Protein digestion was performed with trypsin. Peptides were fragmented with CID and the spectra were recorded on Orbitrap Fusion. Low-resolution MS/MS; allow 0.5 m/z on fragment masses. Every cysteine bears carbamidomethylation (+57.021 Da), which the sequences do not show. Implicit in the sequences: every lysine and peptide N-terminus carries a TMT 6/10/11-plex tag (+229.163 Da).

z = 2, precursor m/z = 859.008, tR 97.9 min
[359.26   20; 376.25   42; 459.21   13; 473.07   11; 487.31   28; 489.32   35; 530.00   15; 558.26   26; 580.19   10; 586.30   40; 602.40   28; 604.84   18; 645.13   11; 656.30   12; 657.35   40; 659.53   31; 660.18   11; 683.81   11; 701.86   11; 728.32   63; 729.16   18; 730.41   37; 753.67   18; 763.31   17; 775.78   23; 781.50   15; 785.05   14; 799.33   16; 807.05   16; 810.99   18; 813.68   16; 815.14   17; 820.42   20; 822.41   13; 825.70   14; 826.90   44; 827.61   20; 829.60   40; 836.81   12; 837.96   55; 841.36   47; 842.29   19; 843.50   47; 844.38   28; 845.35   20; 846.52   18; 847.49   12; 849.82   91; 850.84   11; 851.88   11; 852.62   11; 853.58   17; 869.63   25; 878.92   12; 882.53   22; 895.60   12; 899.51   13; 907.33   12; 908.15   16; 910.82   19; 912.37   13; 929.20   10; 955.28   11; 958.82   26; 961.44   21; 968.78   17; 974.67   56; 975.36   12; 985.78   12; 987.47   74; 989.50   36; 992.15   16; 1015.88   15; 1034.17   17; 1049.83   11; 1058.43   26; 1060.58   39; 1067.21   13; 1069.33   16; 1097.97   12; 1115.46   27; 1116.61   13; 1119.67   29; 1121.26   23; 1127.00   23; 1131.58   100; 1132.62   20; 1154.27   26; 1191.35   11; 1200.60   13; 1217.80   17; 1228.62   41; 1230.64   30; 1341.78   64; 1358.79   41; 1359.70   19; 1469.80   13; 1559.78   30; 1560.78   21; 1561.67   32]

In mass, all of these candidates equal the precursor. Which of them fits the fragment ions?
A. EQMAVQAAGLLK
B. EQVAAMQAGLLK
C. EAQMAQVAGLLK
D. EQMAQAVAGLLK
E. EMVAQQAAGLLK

Option B: EQVAAMQAGLLK.

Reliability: 99%
Assigned peaks:
y1+ 376.25
y2+ 489.32
y3+ 602.40
y4+ 659.53
y5+ 730.41
y7+ 989.50
y8+ 1060.58
y9+ 1131.58
y10+ 1230.64
y11+ 1358.79
b2+ 487.31
b3+ 586.30
b4+ 657.35
b5+ 728.32
b7+ 987.47
b8+ 1058.43
b9+ 1115.46
b10+ 1228.62
b11+ 1341.78
b6-H2O+ 841.36
a2+ 459.21
a3+ 558.26
b1+ or y1-NH3+ 359.26
parent-H2O++ 849.82
b5+ M+1 729.16
b6-H2O+ M+1 842.29
b9+ M+1 1116.61
y9+ M+1 1132.62
y11+ M+1 1359.70